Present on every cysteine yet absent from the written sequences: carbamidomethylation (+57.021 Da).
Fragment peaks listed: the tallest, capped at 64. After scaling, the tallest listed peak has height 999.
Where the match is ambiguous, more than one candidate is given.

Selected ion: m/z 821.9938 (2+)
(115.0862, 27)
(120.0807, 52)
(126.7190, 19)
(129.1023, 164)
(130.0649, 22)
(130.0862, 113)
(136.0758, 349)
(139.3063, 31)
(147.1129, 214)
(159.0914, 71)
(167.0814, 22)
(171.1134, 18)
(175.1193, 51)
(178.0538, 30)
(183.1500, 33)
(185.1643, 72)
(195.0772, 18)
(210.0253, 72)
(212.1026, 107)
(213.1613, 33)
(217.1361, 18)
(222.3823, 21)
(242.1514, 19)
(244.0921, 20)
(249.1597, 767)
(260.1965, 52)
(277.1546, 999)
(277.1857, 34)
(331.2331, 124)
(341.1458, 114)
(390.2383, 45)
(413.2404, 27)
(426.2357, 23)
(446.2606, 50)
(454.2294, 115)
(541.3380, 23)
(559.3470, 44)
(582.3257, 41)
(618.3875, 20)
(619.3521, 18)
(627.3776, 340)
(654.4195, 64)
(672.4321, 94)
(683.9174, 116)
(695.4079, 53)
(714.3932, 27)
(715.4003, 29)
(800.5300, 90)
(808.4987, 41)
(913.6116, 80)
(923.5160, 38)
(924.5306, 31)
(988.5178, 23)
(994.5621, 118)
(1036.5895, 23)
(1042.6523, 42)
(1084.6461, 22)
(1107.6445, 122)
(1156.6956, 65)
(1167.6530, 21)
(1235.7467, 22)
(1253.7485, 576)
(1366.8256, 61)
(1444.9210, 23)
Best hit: LYLPNELKLLDAIK, 99%
PTMs: none; Chemical formula: C78H131N17O21; Theoretical neutral mass: 1641.9705 Da; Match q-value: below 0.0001; Protein's organism: Leishmania tarentolae
Ion assignments: 129.1023 y_1-H2O, 130.0862 y_1-NH3, 136.0758 Imm-Y, 147.1129 y_1, 212.1026 internal-PN, 244.0921 internal-NE, 249.1597 a_2, 260.1965 y_2, 277.1546 b_2, 331.2331 y_3, 341.1458 internal-PNE, 390.2383 b_3, 413.2404 internal-LLDA, 446.2606 y_4, 454.2294 internal-LPNE, 541.3380 y_5-H2O, 559.3470 y_5, 582.3257 internal-PNELK, 627.3776 y_11 2+, 654.4195 y_6-H2O, 672.4321 y_6, 683.9174 y_12 2+, 695.4079 internal-PNELKL, 800.5300 y_7, 913.6116 y_8, 1042.6523 y_9, 1084.6461 b_9, 1156.6956 y_10, 1235.7467 y_11-H2O, 1253.7485 y_11, 1366.8256 y_12

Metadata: The study covers Leishmania tarentolae and Trypanosoma cruzi cruzi. Peptides were generated by digestion with trypsin. For these measurements the instrument was Q Exactive and fragmentation was done by HCD.